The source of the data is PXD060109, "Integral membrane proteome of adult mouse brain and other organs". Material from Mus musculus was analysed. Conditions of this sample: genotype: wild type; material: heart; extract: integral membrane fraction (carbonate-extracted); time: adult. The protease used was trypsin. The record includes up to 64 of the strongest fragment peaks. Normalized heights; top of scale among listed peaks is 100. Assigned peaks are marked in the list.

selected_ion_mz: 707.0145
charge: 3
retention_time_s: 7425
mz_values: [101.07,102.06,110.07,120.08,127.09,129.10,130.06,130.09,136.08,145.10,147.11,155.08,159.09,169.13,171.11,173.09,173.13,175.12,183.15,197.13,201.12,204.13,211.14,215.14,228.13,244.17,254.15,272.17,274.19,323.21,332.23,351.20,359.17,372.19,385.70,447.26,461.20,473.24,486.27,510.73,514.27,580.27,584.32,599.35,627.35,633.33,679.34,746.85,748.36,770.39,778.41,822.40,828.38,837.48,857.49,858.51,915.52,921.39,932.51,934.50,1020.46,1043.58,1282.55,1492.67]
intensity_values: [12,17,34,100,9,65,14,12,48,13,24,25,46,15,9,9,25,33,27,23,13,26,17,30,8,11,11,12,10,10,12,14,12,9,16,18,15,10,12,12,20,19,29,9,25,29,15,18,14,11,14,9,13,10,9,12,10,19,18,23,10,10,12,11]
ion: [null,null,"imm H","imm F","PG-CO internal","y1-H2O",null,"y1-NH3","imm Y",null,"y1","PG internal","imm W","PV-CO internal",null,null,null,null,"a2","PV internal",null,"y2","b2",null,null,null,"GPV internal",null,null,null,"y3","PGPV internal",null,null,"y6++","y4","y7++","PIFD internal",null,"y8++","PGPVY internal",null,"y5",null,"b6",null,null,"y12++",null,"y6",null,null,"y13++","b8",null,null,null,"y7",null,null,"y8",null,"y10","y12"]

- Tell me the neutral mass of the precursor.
  2118.022 Da, where the mass equals 3 times (m/z − 1.00728).

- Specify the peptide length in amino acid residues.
  A total of 18 residues.

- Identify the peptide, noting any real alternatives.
  - LPGPVYPIFDVC[Trioxidation]WHDKGK	fairly high

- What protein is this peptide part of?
  Tripartite motif-containing protein 72 (Trim72, Q1XH17), residues 445 to 462.

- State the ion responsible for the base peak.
  The peak at m/z 120.08 belongs to imm F, i.e. the immonium ion of phenylalanine.